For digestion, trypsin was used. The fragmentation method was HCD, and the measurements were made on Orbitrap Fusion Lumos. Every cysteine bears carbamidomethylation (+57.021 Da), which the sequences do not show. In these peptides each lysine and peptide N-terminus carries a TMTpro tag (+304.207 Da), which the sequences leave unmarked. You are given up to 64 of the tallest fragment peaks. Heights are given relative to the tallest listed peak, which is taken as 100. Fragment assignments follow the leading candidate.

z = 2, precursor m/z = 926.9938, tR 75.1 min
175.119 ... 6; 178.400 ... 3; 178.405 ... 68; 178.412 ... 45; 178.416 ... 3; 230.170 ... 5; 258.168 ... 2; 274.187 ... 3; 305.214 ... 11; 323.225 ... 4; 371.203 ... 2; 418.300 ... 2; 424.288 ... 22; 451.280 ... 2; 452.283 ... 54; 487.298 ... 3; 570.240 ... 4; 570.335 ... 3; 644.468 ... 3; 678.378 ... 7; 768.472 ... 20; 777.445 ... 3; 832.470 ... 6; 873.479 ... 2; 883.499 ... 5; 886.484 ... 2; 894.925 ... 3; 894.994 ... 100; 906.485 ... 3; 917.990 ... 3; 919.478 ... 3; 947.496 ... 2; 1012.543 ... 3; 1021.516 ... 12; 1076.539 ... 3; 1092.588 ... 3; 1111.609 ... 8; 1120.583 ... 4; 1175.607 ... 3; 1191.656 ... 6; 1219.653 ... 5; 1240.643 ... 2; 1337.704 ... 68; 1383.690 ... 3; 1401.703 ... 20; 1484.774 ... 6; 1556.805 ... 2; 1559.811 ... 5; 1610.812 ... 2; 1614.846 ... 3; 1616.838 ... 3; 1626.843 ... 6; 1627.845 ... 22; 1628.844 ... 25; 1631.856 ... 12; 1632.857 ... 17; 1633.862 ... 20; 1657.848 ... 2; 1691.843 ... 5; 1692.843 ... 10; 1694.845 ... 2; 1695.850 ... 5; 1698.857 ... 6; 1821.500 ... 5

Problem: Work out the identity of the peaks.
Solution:
| m/z | ion |
|---|---|
| 175.119 | y1 |
| 274.187 | y2 |
| 487.298 | y4 |
| 832.470 | y7 |
| 947.496 | y8 |
| 1076.539 | y9 |
| 1175.607 | y10 |
| 1401.703 | y12 |
| 452.283 | b1 |
| 678.378 | b3 |
| 777.445 | b4 |
| 906.485 | b5 |
| 1021.516 | b6 |
| 1120.583 | b7 |
| 1219.653 | b8 |
| 371.203 | y3-NH3 |
| 570.335 | y5-CH4SO |
| 768.472 | y7-CH4SO |
| 883.499 | y8-CH4SO |
| 1012.543 | y9-CH4SO |
| 1111.609 | y10-CH4SO |
| 1240.643 | y11-CH4SO |
| 1337.704 | y12-CH4SO |
| 1383.690 | y12-H2O |
| 424.288 | a1 |
| 1092.588 | a7 |
| 1191.656 | a8 |
| 894.994 | parent-CH4SO²⁺ |
| 917.990 | parent-H2O²⁺ |
| 570.240 | int PEVED |
| 305.214 | cleaved tag |

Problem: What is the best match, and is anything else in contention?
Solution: FPEVEDVVM[Oxidation]VNVR (high)

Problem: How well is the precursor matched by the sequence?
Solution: The calculated value is m/z 926.9935, and the resulting error is +0.3 ppm.

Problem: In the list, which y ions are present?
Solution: y1, y2, y4, y7, y8, y9, y10 and y12.

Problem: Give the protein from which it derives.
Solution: Eukaryotic translation initiation factor 2 subunit 1 (EIF2S1, P05198), residues 13 to 25.